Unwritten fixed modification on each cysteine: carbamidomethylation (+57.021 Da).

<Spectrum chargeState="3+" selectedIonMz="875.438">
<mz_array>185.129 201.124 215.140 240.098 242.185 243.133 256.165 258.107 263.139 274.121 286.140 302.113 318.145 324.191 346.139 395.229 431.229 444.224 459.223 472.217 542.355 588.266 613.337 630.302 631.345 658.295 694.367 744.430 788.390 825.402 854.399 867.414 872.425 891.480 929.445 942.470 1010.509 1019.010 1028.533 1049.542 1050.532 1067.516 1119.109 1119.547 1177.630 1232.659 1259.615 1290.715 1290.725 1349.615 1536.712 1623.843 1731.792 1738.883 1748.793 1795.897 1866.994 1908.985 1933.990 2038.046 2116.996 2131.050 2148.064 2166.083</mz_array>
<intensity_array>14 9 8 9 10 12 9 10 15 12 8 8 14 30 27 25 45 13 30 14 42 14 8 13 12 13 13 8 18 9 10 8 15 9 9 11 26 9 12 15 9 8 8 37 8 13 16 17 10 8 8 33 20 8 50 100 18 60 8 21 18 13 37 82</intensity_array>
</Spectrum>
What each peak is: 185.129 [int(AI)] | 215.140 [int(IE-CO)] | 240.098 [int(EQ-H2O)] | 242.185 [y2-H2O] | 243.133 [int(IE)] | 258.107 [int(EQ)] | 286.140 [int(LGD)] | 318.145 [a3] | 346.139 [b3] | 431.229 [a4] | 459.223 [b4] | 588.266 [b5] | 694.367 [y11-H2O++] | 788.390 [b14++] | 1010.509 [y17-NH3++] | 1049.542 [y8] | 1177.630 [y9] | 1290.725 [y10] | 1623.843 [y13] | 1738.883 [y14] | 1795.897 [y15] | 1908.985 [y16] | 2148.064 [y18-H2O] | 2166.083 [y18]
What it could be:
- (pyro)-QYAIEQLGDAFDLKDFHYQVLK: fairly confident, 90%
Matched intensity: 51% | Bond coverage: 10 of 21 | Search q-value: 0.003 | Protein match: DUF885 domain-containing protein (NEMVEDRAFT_v1g208975, A7S9S9) | Protein positions: 597-618 | Taxon: Nematostella vectensis | Order taken from the database: Q1-A3, A10-D12, D15-K22

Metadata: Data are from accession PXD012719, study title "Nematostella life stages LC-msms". Source species: Nematostella vectensis. For digestion, trypsin was used. The instrument used was Q Exactive. Charge deconvolution was applied to those fragments whose charge was readable.